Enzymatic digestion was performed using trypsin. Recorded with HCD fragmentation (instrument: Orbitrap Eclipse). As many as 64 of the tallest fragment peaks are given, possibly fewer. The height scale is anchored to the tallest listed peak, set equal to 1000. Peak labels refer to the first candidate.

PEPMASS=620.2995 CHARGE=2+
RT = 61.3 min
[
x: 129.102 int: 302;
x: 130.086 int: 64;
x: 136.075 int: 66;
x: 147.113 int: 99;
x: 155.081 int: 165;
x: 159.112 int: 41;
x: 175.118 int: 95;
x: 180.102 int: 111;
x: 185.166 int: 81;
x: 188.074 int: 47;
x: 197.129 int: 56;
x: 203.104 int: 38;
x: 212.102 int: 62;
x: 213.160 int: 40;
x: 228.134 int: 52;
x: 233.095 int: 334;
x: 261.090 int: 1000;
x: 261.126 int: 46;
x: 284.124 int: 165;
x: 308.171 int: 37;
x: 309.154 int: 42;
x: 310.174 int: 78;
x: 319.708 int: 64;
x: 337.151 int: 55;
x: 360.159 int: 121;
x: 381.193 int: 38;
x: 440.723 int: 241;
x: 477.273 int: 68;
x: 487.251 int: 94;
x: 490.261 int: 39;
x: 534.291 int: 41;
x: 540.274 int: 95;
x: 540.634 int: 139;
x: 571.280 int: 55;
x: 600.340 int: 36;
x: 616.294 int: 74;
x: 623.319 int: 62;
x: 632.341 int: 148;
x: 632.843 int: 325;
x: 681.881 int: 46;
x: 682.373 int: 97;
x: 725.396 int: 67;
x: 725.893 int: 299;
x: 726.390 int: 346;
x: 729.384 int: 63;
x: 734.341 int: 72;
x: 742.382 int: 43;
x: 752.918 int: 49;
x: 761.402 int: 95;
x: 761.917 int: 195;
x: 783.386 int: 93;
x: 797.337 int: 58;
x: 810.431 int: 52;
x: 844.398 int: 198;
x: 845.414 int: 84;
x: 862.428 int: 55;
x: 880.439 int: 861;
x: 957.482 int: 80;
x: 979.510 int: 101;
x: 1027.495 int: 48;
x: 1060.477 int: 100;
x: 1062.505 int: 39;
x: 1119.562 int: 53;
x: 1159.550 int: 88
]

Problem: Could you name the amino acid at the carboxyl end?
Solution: Lysine [K].

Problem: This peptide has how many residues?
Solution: Length: 11 residues.

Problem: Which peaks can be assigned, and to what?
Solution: y1-H2O at 129.10; y1-NH3 at 130.09; Y immonium at 136.08; y1 at 147.11; int(PG) at 155.08; int(VP) at 197.13; a2 at 233.10; b2 at 261.09; y2 at 310.17; b3 at 360.16; y8^2+ at 440.72; y9^2+ at 490.26; y7 at 783.39; y8-H2O at 862.43; y8 at 880.44; y9 at 979.51

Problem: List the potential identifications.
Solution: {"MEVPGSVTEYK": "99%"}

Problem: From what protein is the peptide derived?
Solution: Mannose-6-phosphate isomerase (Mpi, G3I837), residues 350 to 360.